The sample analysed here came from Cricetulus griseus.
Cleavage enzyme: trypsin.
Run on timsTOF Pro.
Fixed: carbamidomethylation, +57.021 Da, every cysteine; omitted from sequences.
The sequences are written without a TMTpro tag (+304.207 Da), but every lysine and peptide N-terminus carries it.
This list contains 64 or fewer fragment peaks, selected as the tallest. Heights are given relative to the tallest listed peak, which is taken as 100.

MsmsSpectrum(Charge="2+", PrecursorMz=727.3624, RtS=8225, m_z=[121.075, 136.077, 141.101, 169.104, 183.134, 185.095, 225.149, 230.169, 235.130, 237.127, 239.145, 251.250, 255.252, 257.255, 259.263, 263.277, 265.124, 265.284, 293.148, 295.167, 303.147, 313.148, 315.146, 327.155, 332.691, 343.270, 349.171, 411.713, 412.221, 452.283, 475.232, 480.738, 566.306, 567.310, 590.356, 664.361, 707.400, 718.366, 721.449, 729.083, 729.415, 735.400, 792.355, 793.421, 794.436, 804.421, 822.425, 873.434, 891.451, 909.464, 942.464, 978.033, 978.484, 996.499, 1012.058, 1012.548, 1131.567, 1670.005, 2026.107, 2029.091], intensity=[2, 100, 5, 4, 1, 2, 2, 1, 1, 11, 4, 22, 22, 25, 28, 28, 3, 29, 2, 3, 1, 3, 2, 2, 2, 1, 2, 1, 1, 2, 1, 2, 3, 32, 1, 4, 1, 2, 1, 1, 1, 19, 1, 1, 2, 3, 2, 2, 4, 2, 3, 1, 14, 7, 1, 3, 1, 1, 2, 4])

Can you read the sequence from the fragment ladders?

The precursor, m/z 727.3624 with charge state 2+, has neutral mass 1452.710 Da.

From the N-terminus, the b series, with one proton (1.007) as its origin:
b1 452.283: +451.276 = F with the terminal +304.21
b2 567.310: +115.027 = D
b3 664.361: +97.051 = P
b4 735.400: +71.039 = A
b5 822.425: +87.025 = S
b6 909.464: +87.039 = S
b7 996.499: +87.035 = S
Mass difference, last b ion to MH+ minus H2O: 439.21 = unidentified residues

Sequence with mass gaps: FDPASSS<439.21>.

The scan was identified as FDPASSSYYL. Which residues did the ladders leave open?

YYL accounts for the 439.21 gap (calc. 439.211).
Calculated mass 1452.710 Da; observed 1452.710 Da.

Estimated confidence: almost certain
Ions assigned:
mz,ion
136.077,imm. Y
567.310,b2
735.400,b4
978.484,b7-H2O
996.499,b7
891.451,b6-H2O
664.361,b3
295.167,y2
804.421,b5-H2O
909.464,b6
822.425,b5
452.283,b1
794.436,a5
707.400,a4